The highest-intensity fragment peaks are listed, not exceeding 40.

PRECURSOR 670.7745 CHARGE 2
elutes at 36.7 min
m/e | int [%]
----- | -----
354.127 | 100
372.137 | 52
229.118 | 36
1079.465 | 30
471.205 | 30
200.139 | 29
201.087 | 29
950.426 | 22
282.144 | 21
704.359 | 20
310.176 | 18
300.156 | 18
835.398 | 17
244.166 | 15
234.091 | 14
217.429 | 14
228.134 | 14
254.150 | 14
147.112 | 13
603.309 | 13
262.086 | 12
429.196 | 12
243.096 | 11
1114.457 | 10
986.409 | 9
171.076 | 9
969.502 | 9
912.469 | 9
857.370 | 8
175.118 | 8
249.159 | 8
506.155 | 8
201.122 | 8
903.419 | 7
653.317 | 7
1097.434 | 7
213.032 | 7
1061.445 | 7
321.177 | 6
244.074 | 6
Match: C[Carbamidomethyl]TEDMTADELR
Match confidence: 99%
Bonds covered: 6 of 10
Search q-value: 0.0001
Neutral mass: 1339.534 Da
Fragment matches: 1079.465: y9; 950.426: y8; 704.359: y6; 835.398: y7; 234.091: a2; 603.309: y5; 262.086: b2; 429.196: internal-ADEL; 175.118: y1; 506.155: b4; 1061.445: y9-H2O; 244.074: b2-H2O

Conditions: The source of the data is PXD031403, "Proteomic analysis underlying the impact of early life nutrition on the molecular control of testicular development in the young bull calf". Species: Bos taurus. Sample details: material: testes parenchyma. The peptides result from digestion with trypsin. The spectra come from Q Exactive, and fragmentation was by HCD.